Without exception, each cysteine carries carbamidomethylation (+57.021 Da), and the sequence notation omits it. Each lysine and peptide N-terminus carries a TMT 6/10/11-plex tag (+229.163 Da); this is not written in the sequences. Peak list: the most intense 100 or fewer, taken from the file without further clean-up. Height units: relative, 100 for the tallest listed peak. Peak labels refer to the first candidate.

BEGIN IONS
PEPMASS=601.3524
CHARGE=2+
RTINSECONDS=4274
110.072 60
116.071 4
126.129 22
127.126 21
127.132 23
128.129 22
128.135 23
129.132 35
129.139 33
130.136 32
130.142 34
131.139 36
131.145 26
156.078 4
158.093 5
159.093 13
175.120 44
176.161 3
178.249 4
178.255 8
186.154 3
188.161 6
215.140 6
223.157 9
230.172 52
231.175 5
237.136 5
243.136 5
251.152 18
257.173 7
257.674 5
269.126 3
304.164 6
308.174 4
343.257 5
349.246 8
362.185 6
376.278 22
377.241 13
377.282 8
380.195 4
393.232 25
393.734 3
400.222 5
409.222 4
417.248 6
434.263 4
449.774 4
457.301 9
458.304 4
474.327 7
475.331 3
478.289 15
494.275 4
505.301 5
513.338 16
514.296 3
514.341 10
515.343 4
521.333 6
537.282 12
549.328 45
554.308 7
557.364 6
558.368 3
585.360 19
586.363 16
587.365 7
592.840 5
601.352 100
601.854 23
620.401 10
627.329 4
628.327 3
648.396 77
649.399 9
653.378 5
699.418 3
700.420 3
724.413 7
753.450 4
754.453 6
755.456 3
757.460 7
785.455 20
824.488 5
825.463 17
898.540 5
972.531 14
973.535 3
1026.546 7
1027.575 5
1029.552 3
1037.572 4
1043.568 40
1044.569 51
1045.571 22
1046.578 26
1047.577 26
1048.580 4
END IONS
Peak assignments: 175.12 y(1) +R, 304.16 y(2) +E, 417.25 y(3) +L, 554.31 y(4) +H, 653.38 y(5) +V, 724.41 y(6) +A, 825.46 y(7) +T, 377.24 b(1) +F, 478.29 b(2) +T, 549.33 b(3) +A, 648.40 b(4) +V, 785.46 b(5) +H, 393.23 b(5)(2+), 898.54 b(6) +L, 449.77 b(6)(2+), 1027.58 b(7) +E, 514.30 b(7)(2+), 158.09 y(1)-NH3, 400.22 y(3)-NH3, 537.28 y(4)-NH3, 349.25 a(1), 521.33 a(3), 620.40 a(4), 757.46 a(5), 592.84 parent-NH3(2+), 601.35 parent(2+), 215.14 internal-LE-CO, 223.16 internal-HL-CO, 237.14 internal-VH, 243.14 internal-LE, 251.15 internal-HL, 308.17 internal-AVH, 362.19 internal-HLE-H2O, 380.20 internal-HLE, 409.22 internal-TAVH, 110.07 imm(H), 230.17 tag ion, 126.13 reporter ion, 127.13 reporter ion, 127.13 reporter ion, 128.13 reporter ion, 128.14 reporter ion, 129.13 reporter ion, 129.14 reporter ion, 130.14 reporter ion, 130.14 reporter ion, 131.14 reporter ion, 131.15 reporter ion, 231.18 tag ion 13C, 393.73 b(5)(2+) 13C, 601.85 parent(2+) 13C, 649.40 b(4) 13C
Sequence: FTAVHLER
Confidence: firm
Modified residues: only the fixed ones; Error: +7.0 ppm; Explained intensity: 69%; Cleavages seen: 7 of 7; Protein match: Binding-protein-dependent transport systems inner membrane component (Dhaf_2581, B8FV99); Residues: 40-47; Taxon: Desulfitobacterium hafniense; Order not shown by the fragments: none
Further peaks fit a co-eluting peptide: LNQPAAM(ox)EWHK (3+, m/z 600.33): 376.28 y(1), 457.30 b(2), 513.34 y(2), 585.36 b(3), 699.42 y(3), 753.45 b(5), 824.49 b(6)

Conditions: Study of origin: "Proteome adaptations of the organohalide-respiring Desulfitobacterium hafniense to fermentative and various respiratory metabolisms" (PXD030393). The material is from Desulfitobacterium hafniense DCB-2. Sample conditions: strain: DCB-2; material: cells; extract: OFF-Gel peptide fraction; fraction: 10. The digestion used trypsin. Which instrument and fragmentation? Orbitrap Fusion Lumos and HCD.